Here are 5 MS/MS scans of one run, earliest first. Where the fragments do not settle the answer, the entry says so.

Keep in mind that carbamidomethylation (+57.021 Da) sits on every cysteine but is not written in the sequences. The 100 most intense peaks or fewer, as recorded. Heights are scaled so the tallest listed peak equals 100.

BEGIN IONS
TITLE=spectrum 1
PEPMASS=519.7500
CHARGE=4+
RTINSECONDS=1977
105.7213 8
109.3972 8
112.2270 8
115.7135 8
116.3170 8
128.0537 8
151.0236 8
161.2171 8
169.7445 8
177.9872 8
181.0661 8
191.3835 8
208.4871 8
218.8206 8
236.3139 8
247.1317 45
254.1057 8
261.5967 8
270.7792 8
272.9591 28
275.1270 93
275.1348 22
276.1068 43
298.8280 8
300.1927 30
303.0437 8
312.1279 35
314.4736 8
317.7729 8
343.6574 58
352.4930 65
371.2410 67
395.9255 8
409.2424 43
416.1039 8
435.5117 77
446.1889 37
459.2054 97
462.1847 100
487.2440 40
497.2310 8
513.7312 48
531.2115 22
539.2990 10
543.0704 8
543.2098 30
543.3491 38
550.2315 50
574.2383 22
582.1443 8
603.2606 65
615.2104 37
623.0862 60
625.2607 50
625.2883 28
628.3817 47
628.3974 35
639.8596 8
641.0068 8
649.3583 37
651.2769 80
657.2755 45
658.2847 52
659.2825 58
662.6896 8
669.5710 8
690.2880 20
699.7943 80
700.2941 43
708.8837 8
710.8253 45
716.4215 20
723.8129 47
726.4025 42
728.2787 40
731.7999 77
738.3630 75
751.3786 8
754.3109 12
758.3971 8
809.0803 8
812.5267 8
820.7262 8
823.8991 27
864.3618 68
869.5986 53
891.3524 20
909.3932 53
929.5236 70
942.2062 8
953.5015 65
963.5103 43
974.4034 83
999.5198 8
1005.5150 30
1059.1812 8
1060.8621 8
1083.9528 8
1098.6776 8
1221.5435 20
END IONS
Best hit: unassigned

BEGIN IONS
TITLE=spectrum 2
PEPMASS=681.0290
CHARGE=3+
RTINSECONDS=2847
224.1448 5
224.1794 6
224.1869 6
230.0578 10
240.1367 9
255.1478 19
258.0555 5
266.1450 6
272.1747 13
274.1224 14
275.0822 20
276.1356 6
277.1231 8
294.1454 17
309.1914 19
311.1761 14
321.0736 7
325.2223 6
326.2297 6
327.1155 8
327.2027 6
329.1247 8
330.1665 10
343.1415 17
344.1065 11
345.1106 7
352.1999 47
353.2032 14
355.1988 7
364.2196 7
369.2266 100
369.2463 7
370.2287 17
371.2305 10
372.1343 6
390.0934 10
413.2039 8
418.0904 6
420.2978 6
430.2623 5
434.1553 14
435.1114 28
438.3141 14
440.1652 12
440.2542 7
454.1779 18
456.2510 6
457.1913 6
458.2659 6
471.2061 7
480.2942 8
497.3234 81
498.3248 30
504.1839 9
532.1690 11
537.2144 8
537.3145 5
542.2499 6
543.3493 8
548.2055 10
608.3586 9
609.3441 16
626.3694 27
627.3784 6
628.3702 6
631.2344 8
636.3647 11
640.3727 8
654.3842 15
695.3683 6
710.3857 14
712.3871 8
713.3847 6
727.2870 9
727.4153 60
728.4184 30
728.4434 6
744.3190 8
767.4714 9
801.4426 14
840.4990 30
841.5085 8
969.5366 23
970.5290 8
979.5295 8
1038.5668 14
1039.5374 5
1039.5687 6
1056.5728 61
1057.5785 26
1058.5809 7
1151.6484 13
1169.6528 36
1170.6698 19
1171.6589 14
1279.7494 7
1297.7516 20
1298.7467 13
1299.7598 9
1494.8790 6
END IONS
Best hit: LCCNPVKLSEITEKPPR (near certain)
Chemical formula: C87H149N25O27S2; From protein: NAD-dependent protein deacetylase sirtuin-1 (SIRT1, Q96EB6); Organism: Homo sapiens
What each peak is:
| m/z | ion |
|---|---|
| 255.1478 | y2-NH3 |
| 272.1747 | y2 |
| 274.1224 | b2 |
| 275.0822 | int(CN) |
| 330.1665 | int(LSE) |
| 352.1999 | y3-NH3 |
| 353.2032 | y3-NH3 isotope |
| 355.1988 | y6-H2O²⁺ |
| 369.2266 | y3 |
| 370.2287 | y3 isotope |
| 371.2305 | y3 2nd isotope |
| 372.1343 | int(CNP) |
| 434.1553 | b3 |
| 435.1114 | int(CCN) |
| 456.2510 | int(TEKP) |
| 458.2659 | int(KLSE) |
| 471.2061 | int(CNPV) |
| 480.2942 | y4-NH3 |
| 497.3234 | y4 |
| 498.3248 | y4 isotope |
| 532.1690 | int(CCNP) |
| 548.2055 | b4 |
| 608.3586 | y5-H2O |
| 609.3441 | y5-NH3 |
| 626.3694 | y5 |
| 627.3784 | y5 isotope |
| 640.3727 | y11-H2O²⁺ |
| 654.3842 | int(PVKLSE) |
| 710.3857 | y6-NH3 |
| 727.2870 | b6-NH3 |
| 727.4153 | y6 |
| 728.4184 | y6 isotope |
| 744.3190 | b6 |
| 840.4990 | y7 |
| 841.5085 | y7 isotope |
| 969.5366 | y8 |
| 1038.5668 | y9-H2O |
| 1039.5374 | y9-NH3 |
| 1039.5687 | y9-H2O isotope |
| 1056.5728 | y9 |
| 1057.5785 | y9 isotope |
| 1058.5809 | y9 2nd isotope |
| 1151.6484 | y10-H2O |
| 1169.6528 | y10 |
| 1279.7494 | y11-H2O |
| 1297.7516 | y11 |
| 1298.7467 | y11 isotope |
| 1299.7598 | y11 2nd isotope |

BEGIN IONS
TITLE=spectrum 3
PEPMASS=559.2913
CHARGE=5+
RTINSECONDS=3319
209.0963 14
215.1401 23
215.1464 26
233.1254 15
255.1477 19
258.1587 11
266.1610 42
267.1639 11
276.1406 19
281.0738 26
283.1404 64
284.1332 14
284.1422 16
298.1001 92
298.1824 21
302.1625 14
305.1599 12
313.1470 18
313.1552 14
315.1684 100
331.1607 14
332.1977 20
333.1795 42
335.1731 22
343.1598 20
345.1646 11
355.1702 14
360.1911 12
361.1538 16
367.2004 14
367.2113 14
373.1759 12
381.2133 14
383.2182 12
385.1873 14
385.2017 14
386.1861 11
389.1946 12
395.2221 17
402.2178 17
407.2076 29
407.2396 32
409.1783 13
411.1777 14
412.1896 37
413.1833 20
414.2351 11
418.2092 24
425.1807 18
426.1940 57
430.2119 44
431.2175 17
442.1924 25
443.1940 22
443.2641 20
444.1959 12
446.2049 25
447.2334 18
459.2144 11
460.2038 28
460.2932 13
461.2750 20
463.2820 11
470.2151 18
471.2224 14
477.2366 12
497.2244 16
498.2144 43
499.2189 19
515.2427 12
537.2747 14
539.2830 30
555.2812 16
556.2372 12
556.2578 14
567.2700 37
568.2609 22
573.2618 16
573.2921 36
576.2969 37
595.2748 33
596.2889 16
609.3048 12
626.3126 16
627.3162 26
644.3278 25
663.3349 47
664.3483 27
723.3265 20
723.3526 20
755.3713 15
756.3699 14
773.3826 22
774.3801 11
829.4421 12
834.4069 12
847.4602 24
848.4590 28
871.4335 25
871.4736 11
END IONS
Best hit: EIYPGQFQPSLCHKFIALSDKEGK (toss-up)
What each peak is:
| m/z | ion |
|---|---|
| 215.1401 | a2 |
| 315.1684 | y3-H2O |
| 333.1795 | y3 |
| 443.2641 | y4-H2O |
| 461.2750 | y4 |
| 576.2969 | y5 |
| 663.3349 | y6 |
| 829.4421 | y8-H2O |
| 834.4069 | b14-H2O²⁺ |
| 847.4602 | y8 |

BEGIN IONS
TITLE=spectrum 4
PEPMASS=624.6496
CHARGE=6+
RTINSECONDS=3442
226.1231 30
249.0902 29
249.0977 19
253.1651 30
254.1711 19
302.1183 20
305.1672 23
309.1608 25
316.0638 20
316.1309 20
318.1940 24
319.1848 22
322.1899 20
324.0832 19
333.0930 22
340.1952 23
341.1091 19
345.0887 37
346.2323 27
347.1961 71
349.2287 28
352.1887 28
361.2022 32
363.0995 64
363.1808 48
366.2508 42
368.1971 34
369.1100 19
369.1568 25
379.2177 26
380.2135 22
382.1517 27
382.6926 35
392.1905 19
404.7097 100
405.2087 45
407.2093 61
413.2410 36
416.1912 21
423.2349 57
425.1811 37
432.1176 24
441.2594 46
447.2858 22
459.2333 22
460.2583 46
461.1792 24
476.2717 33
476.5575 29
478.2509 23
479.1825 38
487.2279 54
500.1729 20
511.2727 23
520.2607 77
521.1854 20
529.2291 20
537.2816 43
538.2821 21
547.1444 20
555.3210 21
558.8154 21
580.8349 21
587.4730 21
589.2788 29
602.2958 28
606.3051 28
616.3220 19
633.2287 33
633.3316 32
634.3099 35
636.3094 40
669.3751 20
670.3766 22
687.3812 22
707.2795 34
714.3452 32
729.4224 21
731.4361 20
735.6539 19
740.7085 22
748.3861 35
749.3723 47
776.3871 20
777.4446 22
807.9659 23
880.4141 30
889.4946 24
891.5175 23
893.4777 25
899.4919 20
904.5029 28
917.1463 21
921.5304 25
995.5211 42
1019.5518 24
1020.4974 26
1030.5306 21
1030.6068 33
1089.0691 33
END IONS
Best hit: CSDSDGLAPPQHLIRVEGNLRVEYLDDRNTFR (toss-up)
What each peak is:
| m/z | ion |
|---|---|
| 322.1899 | y2 |
| 345.0887 | b3-H2O |
| 347.1961 | y5²⁺ |
| 363.0995 | b3 |
| 404.7097 | y6²⁺ |
| 405.2087 | y6²⁺ isotope |
| 423.2349 | y3 |
| 432.1176 | b4-H2O |
| 520.2607 | y4-NH3 |
| 537.2816 | y4 |
| 538.2821 | y4 isotope |
| 547.1444 | b5-H2O |

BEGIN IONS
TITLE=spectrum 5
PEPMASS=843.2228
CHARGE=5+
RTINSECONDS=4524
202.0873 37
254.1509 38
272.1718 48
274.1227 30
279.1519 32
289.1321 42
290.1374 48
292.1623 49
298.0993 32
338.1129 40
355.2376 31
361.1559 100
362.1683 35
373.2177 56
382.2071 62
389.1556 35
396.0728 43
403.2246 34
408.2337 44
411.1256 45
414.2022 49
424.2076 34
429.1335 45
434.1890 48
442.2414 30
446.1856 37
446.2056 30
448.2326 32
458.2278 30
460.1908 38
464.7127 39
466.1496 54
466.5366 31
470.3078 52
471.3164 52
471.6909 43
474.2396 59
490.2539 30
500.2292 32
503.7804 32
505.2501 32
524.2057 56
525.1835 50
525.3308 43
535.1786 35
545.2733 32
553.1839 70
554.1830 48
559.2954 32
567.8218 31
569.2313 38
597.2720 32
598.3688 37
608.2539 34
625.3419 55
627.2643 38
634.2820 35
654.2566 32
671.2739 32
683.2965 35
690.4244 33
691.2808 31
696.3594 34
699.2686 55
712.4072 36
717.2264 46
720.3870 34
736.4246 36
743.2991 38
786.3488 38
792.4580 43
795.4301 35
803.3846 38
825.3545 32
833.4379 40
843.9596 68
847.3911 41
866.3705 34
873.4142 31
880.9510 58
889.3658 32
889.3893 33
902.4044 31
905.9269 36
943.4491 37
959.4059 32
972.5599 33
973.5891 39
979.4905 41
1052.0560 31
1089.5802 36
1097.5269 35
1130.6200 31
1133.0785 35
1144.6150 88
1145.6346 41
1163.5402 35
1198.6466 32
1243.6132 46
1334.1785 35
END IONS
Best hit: IIQCHGSFATASCLICKYKVDCEAVRGDIFNQVVPR (very likely)
Chemical formula: C182H291N53O54S4; From protein: NAD-dependent protein deacetylase sirtuin-1 (SIRT1, Q96EB6); Organism: Homo sapiens
What each peak is:
| m/z | ion |
|---|---|
| 272.1718 | y2 |
| 355.2376 | b3 |
| 470.3078 | y4 |
| 598.3688 | y5 |
| 712.4072 | y6 |
| 943.4491 | b8 |
| 972.5599 | y8 |
| 1097.5269 | b10-H2O |
| 1133.0785 | y19²⁺ |
| 1144.6150 | y10 |

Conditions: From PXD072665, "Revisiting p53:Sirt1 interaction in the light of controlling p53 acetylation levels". The sample was taken from Homo sapiens. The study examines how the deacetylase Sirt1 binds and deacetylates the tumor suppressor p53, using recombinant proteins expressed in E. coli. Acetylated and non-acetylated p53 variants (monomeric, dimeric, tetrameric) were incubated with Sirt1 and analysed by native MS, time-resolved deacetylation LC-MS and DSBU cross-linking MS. Sample details: material: recombinant Sirt1; treatment: DSBU cross-linking; extract: AspN and trypsin digest. The enzyme used for digestion was trypsin.